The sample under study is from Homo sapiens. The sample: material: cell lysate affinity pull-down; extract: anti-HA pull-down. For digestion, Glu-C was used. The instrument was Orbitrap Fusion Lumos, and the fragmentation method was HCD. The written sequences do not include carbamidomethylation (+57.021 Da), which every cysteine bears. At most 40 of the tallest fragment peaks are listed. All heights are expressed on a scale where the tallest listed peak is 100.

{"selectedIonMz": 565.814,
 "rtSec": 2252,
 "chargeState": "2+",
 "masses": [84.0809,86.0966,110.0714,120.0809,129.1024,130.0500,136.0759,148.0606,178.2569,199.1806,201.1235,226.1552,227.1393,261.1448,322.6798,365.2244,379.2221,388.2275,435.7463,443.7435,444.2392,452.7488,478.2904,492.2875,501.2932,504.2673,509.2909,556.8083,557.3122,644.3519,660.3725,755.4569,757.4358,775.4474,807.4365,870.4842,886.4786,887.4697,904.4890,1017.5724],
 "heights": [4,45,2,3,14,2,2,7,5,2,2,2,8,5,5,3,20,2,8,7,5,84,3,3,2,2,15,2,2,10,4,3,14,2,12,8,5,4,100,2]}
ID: (ac)-ALPFRKDLE, 99%
Modified residues: acetylation on the N-terminus
Monoisotopic mass: 1129.6132 Da
Cleavages seen: 8 of 8
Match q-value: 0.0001
Species: Homo sapiens
Precursor neutral mass: 1129.613 Da
Assignments: 904.49: y7 | 452.75: y7^2+ | 86.10: imm. L/I | 509.29: y8^2+ | 757.44: int. PFRKDL | 807.44: y6 | 644.35: int. PFRKD | 870.48: b7 | 227.14: b2 | 435.75: b7^2+ | 148.06: y1 | 443.74: y7-18^2+ | 261.14: y2 | 444.24: y7-17^2+ | 886.48: y7-18 | 887.47: y7-17 | 660.37: y5 | 84.08: imm. K-17 | 120.08: imm. F | 755.46: b6 | 492.29: b8^2+ | 1017.57: y8 | 557.31: prec-18^2+ 13C | 556.81: prec-18^2+ | 504.27: y4 | 130.05: y1-18